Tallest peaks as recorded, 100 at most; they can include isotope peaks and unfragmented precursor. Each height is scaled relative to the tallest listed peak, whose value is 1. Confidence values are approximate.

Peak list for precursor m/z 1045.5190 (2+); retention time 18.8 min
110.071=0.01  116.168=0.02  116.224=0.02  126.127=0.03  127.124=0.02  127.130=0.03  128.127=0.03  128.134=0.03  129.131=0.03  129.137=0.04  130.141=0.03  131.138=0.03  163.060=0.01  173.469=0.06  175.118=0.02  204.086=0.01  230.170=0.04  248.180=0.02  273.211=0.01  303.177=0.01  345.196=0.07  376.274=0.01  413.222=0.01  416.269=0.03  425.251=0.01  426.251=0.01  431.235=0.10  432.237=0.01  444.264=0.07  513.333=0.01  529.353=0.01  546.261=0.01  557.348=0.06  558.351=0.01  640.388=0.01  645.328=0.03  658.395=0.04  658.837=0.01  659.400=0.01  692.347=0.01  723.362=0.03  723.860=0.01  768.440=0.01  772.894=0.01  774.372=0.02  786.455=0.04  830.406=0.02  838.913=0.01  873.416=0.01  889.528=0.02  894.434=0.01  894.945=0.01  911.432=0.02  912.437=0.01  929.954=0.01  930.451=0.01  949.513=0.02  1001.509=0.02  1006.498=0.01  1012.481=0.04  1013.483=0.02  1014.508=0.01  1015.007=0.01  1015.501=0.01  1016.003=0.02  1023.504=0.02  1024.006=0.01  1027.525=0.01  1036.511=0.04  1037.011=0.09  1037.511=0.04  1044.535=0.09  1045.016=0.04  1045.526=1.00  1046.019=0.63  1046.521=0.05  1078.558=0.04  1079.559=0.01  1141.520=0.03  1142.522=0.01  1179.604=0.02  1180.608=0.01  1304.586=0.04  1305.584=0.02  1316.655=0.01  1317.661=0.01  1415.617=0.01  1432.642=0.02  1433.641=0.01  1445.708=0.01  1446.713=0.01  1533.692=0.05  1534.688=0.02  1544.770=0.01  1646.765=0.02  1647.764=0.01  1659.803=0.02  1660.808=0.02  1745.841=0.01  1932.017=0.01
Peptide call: [TMT6plex]-DVLTQYETHEVDQAGR
How sure: 99%
Calculated monoisotopic mass: 2089.0279 Da | Precursor error: -2.1 ppm | Backbone bonds with an ion: 15 of 15 | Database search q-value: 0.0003 | Protein's organism: Chaetomium thermophilum | Measured neutral mass: 2089.023 Da | Order taken from the database: none
Annotation:
* 175.118 = y1 +R
* 303.177 = y3 +AG
* 431.235 = y4 +Q
* 546.261 = y5 +D
* 645.328 = y6 +V
* 774.372 = y7 +E
* 911.432 = y8 +H
* 1012.481 = y9 +T
* 1141.520 = y10 +E
* 1304.586 = y11 +Y
* 1432.642 = y12 +Q
* 1533.692 = y13 +T
* 1646.765 = y14 +L
* 1745.841 = y15 +V
* 873.416 = y15++
* 345.196 = b1 +[TMT6plex]-D
* 444.264 = b2 +V
* 557.348 = b3 +L
* 658.395 = b4 +T
* 786.455 = b5 +Q
* 949.513 = b6 +Y
* 1078.558 = b7 +E
* 1179.604 = b8 +T
* 1316.655 = b9 +H
* 658.837 = b9++
* 1445.708 = b10 +E
* 723.362 = b10++
* 1544.770 = b11 +V
* 772.894 = b11++
* 1659.803 = b12 +D
* 830.406 = b12++
* 894.434 = b13++ +Q
* 929.954 = b14++ +A
* 413.222 = y4-H2O
* 1415.617 = y12-NH3
* 640.388 = b4-H2O
* 768.440 = b5-H2O
* 416.269 = a2
* 529.353 = a3
* 1036.511 = parent-H2O++
* 1037.011 = parent-NH3++
* 1045.526 = parent++
* 110.071 = immonium H
* 230.170 = tag ion
* 126.127 = tag reporter
* 127.124 = tag reporter
* 127.130 = tag reporter
* 128.127 = tag reporter
* 128.134 = tag reporter
* 129.131 = tag reporter
* 129.137 = tag reporter
* 130.141 = tag reporter
* 131.138 = tag reporter
* 432.237 = y4 13C
* 558.351 = b3 13C
* 659.400 = b4 13C
* 723.860 = b10++ 13C
* 912.437 = y8 13C
* 930.451 = b14++ 13C
* 1013.483 = y9 13C
* 1037.511 = parent-NH3++ 13C
* 1046.019 = parent++ 13C
* 1046.521 = parent++ 13C2
* 1079.559 = b7 13C
* 1142.522 = y10 13C
* 1180.608 = b8 13C
* 1305.584 = y11 13C
* 1317.661 = b9 13C
* 1433.641 = y12 13C
* 1446.713 = b10 13C
* 1534.688 = y13 13C
* 1647.764 = y14 13C
* 1660.808 = b12 13C

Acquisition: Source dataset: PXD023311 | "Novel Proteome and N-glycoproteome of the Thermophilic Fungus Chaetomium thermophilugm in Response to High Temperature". The sample was sourced from Thermochaetoides thermophila. The sample: strain: CGMCC 3.17990; material: mycelium; medium: CCM medium; time: 3 days growth; temperature: 30, 50 and 55 °C mixed in one TMT set; fraction: 1. Digest: trypsin. Measured on Q Exactive Plus (HCD).